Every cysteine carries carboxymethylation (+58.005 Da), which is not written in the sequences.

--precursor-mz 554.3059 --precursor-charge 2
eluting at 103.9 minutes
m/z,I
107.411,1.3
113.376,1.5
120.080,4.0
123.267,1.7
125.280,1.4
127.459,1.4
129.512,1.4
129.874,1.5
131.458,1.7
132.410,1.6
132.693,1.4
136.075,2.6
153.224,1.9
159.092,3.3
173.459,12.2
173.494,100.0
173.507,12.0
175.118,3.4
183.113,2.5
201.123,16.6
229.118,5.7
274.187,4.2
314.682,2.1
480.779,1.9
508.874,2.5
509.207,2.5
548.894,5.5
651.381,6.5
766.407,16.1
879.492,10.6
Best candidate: DLIDSYLLR
ID confidence: 0.99
Runners-up: none found
Mods: none | Calculated mass: 1106.5972 Da | Mass error: +0.1 ppm | Matched intensity: 27% | Bond coverage: 4 of 8 | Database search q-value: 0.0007 | Observed mass: 1106.597 Da
Explained peaks: immonium Y (136.075) | y1 (175.118) | a2 (201.123) | b2 (229.118) | y5 (651.381) | y6 (766.407) | y7 (879.492)

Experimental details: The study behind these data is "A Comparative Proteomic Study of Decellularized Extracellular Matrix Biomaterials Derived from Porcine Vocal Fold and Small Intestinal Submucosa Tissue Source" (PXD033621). Origin (species): Sus scrofa. Peptides were generated by digestion with trypsin. The peptides were measured on Orbitrap Fusion.